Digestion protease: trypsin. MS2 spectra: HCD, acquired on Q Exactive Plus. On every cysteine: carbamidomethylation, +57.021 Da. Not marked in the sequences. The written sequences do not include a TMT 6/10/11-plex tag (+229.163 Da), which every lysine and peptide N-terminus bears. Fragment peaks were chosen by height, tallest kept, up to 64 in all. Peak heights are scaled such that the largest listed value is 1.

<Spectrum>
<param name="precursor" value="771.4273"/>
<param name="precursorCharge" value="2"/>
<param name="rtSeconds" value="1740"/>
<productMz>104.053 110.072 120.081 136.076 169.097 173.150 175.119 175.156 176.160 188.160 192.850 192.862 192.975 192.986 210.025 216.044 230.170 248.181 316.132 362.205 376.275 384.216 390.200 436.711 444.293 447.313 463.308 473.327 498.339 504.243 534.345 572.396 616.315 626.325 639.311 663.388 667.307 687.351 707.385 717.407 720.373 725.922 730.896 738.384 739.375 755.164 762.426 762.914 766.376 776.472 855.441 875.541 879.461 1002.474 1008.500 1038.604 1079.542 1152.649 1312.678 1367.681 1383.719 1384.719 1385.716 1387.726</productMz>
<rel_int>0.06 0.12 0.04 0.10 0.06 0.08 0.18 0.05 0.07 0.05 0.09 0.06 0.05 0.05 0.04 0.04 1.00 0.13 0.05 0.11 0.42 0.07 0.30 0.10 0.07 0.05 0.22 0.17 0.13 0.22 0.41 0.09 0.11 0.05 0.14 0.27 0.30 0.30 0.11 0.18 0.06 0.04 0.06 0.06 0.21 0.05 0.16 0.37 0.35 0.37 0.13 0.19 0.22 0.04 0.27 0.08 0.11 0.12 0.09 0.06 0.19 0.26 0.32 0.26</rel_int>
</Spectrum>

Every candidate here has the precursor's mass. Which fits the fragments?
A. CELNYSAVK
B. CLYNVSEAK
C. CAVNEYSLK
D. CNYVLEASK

D; CNYVLEASK. Counting the matched b and y ions gives 3 for A, 6 for B, 3 for C and 15 for D.

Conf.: confident, 99%
Peak labels: 136.076 imm. Y; 230.170 cleaved tag; 362.205 a1; 376.275 y1; 390.200 b1; 463.308 y2; 504.243 b2; 534.345 y3; 639.311 a3; 663.388 y4; 667.307 b3; 738.384 a4; 762.914 parent-NH3²⁺; 766.376 b4; 776.472 y5; 875.541 y6; 879.461 b5; 1008.500 b6; 1038.604 y7; 1079.542 b7; 1152.649 y8